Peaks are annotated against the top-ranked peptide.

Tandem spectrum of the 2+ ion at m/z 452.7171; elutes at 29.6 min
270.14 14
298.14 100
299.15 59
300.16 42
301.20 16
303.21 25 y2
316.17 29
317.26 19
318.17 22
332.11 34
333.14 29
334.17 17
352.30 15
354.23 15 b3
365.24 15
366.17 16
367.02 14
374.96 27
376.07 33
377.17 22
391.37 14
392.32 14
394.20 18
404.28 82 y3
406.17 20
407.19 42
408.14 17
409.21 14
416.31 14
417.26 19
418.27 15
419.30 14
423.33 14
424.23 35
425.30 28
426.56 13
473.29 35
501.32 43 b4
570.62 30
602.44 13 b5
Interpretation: [Gln->pyro-Glu]-QQNFTQR [highly likely, 85%]
PTMs: cyclisation to pyroglutamate on the N-terminus
Formula: C38H57N13O13
Theoretical neutral mass: 903.4199 Da
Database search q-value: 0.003
Protein match: Uncharacterized protein (TCDM_07430, V5AUM8)
Taxon: Trypanosoma cruzi
Precursor neutral mass: 903.420 Da

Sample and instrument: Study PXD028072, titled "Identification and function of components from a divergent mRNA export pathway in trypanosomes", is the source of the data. The sample was obtained from Trypanosoma cruzi Dm28c. Conditions of this sample: strain: Dm28c; genotype: wild type. Proteolysis was carried out with trypsin. Measured on LTQ Orbitrap XL ETD. Fragment tolerance: 0.5 m/z.